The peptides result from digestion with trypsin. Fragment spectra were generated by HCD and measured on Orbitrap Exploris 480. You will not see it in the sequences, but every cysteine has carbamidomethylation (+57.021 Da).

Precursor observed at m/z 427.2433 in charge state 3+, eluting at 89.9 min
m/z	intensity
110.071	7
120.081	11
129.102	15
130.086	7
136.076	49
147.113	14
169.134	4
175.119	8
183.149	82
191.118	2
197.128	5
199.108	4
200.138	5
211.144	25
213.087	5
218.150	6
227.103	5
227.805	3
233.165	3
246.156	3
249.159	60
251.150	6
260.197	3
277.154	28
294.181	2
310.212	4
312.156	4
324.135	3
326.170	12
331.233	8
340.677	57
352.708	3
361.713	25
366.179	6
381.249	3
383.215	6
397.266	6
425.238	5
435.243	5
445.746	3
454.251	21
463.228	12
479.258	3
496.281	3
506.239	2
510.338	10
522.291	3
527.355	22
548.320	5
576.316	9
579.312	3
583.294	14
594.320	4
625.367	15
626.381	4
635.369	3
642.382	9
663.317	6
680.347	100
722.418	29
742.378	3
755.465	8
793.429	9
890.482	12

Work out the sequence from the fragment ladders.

The uncharged mass of the precursor at m/z 427.2433 (3+) is 1278.708 Da.

y ladder (C-terminus first), start = water + proton (19.018):
y1 175.119: +156.101 = R
y2 246.156: +71.037 = A
y3 383.215: +137.059 = H
y4 454.251: +71.036 = A
y5 583.294: +129.043 = E
y6 680.347: +97.053 = P
y7 793.429: +113.082 = L/I
y8 890.482: +97.053 = P
From the end of the y ladder to the whole peptide (MH+): 389.23 = a stretch that the mass alone does not identify

Together the steps give [389.23 Da]PLPEAHAR, with each open stretch written as its mass. Mass does not tell L from I, so L stands for either.

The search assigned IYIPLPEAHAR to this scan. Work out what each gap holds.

389.23 = IYI (calculated 389.231)
The whole peptide comes to 1278.708 Da, against 1278.708 measured.

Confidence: 99%
Ion assignments: 175.12 (y(1)); 246.16 (y(2)); 383.22 (y(3)); 454.25 (y(4)); 583.29 (y(5)); 680.35 (y(6)); 340.68 (y(6)^2+); 793.43 (y(7)); 890.48 (y(8)); 445.75 (y(8)^2+); 277.15 (b(2)); 663.32 (y(6)-NH3); 249.16 (a(2)); 183.15 (int IP-CO); 199.11 (int PE-CO); 211.14 (int IP); 227.10 (int PE); 506.24 (int PEAHA); 110.07 (imm(H)); 136.08 (imm(Y))